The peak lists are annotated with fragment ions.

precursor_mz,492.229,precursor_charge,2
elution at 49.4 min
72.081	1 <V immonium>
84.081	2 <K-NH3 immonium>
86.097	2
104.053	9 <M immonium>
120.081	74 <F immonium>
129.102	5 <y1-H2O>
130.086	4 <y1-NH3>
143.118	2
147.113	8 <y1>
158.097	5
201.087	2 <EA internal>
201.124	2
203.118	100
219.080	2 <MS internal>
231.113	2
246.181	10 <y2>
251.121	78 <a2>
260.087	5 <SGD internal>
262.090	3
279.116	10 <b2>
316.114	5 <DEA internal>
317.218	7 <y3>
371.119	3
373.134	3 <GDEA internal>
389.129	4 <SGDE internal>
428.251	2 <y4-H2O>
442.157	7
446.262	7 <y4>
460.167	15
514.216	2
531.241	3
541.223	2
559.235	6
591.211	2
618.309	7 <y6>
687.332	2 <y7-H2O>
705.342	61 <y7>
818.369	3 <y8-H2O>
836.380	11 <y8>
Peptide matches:
1) FMSGDEAVK 0.99
Chemical formula: C42H66N10O15S
Theoretical neutral mass: 982.4430 Da
Bonds covered: 7 of 8
Protein match: ATP-dependent Clp protease proteolytic subunit 1 (clpP1, Q9I2U1)
Residues: 190-198

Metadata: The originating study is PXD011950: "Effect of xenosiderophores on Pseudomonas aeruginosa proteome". The analysed material came from Pseudomonas aeruginosa PAO1. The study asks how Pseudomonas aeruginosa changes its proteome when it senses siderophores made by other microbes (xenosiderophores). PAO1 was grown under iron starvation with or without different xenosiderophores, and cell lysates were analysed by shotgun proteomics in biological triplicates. Recorded for this sample: strain: PAO1; material: cell lysate; medium: iron-starvation medium. The proteins were cleaved with trypsin. The mass spectrometer was Q Exactive.